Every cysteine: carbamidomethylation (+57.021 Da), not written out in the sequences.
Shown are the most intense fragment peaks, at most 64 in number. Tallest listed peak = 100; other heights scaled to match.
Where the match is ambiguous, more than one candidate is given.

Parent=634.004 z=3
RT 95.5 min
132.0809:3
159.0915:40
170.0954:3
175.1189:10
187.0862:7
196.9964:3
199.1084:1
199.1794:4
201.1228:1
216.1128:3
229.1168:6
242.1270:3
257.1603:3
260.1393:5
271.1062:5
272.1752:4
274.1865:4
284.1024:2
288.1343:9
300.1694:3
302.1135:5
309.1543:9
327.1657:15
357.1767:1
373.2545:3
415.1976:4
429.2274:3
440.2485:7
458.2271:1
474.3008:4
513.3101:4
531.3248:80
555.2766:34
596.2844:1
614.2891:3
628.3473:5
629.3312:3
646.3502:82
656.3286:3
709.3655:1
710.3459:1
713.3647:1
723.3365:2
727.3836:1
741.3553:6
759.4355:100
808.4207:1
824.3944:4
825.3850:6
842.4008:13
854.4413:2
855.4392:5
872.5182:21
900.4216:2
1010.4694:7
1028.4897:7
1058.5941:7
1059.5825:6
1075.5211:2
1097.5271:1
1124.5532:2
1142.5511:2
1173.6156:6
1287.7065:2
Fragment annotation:
m/z 159.0915: W immonium
m/z 175.1189: y1+
m/z 199.1084: internal TP
m/z 201.1228: internal TV
m/z 229.1168: internal LD
m/z 257.1603: y2-NH3+
m/z 260.1393: a2+
m/z 272.1752: internal WI-CO
m/z 274.1865: y2+
m/z 288.1343: b2+
m/z 300.1694: internal WI
m/z 302.1135: internal DW
m/z 309.1543: internal PTQ-H2O
m/z 327.1657: internal PTQ
m/z 357.1767: internal QLD
m/z 373.2545: y3+
m/z 415.1976: internal LDW
m/z 440.2485: internal PTQL
m/z 458.2271: internal TQLD
m/z 474.3008: y4+
m/z 513.3101: y5-H2O+
m/z 531.3248: y5+
m/z 555.2766: internal PTQLD
m/z 596.2844: b5-H2O+
m/z 614.2891: b5+
m/z 628.3473: y6-H2O+
m/z 629.3312: y6-NH3+
m/z 646.3502: y6+
m/z 709.3655: b6-H2O+
m/z 710.3459: b6-NH3+
m/z 727.3836: b6+
m/z 741.3553: internal PTQLDW
m/z 759.4355: y7+
m/z 824.3944: b7-H2O+
m/z 825.3850: b7-NH3+
m/z 842.4008: b7+
m/z 872.5182: y8+
m/z 1010.4694: b8-H2O+
m/z 1028.4897: b8+
m/z 1058.5941: y9+
m/z 1124.5532: b9-NH3+
m/z 1173.6156: y10+
Peptide: WTPTQLDWIIDGTVVR
Probability correct: 99%
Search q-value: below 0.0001; Protein match: Crh-like protein (SMACR_07003, A0A8S8ZU60); Protein positions: 166-181; Taxon: Sordaria macrospora; Residues whose order the peaks leave open: W1-T2, P3-Q5

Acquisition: Organism: Sordaria macrospora. Experimental condition: strain: R19027 (wild type); genotype: wild type; genome: PRJNA391581; material: mycelium; time: 7 days; medium: BMM liquid medium; method: trypsin digestion, pH 8. The digesting enzyme was trypsin.